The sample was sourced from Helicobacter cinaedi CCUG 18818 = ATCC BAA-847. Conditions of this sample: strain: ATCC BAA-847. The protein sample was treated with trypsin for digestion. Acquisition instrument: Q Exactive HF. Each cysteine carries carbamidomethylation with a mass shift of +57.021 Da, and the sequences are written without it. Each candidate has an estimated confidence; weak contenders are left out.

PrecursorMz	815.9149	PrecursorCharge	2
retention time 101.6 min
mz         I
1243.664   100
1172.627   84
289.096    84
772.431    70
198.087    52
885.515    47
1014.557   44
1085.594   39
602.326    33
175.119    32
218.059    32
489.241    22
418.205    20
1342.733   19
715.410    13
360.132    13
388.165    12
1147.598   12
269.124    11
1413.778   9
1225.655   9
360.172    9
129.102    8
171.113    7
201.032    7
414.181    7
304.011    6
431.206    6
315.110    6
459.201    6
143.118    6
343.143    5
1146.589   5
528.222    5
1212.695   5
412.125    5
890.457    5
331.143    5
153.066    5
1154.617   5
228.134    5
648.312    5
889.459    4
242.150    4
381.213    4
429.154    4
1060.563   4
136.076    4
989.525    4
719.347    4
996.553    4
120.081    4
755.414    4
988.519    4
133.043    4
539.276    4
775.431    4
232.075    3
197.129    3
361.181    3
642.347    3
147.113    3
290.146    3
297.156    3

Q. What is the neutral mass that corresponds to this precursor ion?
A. 1629.815 Da, which is the difference m/z − 1.00728 multiplied by 2.

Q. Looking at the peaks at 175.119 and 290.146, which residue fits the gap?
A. The spacing comes out at 115.027. That corresponds to aspartate (D), residue mass 115.027.

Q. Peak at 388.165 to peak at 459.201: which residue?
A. gap=71.036; residue=alanine (A); residue mass=71.037

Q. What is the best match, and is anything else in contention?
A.
#1 GCAVASAELGILAGADR, 99%

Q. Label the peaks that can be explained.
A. 133.043 is Imm-C(cam), 143.118 is internal AV-CO, 171.113 is internal AV, 175.119 is y1, 218.059 is b2, 232.075 is internal CA, 242.150 is internal AVA, 289.096 is b3, 290.146 is y2, 331.143 is internal CAV, 360.172 is a4, 361.181 is y3, 388.165 is b4, 418.205 is y4, 431.206 is a5, 459.201 is b5, 489.241 is y5, 528.222 is b6-H2O, 602.326 is y6, 715.410 is y7, 772.431 is y8, 885.515 is y9, 996.553 is y10-H2O, 1014.557 is y10, 1085.594 is y11, 1154.617 is y12-H2O, 1172.627 is y12, 1225.655 is y13-H2O, 1243.664 is y13, 1342.733 is y14, 1413.778 is y15

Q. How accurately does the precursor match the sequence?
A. Error +0.5 ppm vs. calculated m/z 815.9145.

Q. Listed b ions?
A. b2, b3, b4 and b5.

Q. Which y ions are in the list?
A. y1, y2, y3, y4, y5, y6, y7, y8, y9, y10, y11, y12, y13, y14 and y15.

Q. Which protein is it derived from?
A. 2-isopropylmalate synthase (leuA, A0AAI8MPV0), residues 254 to 270.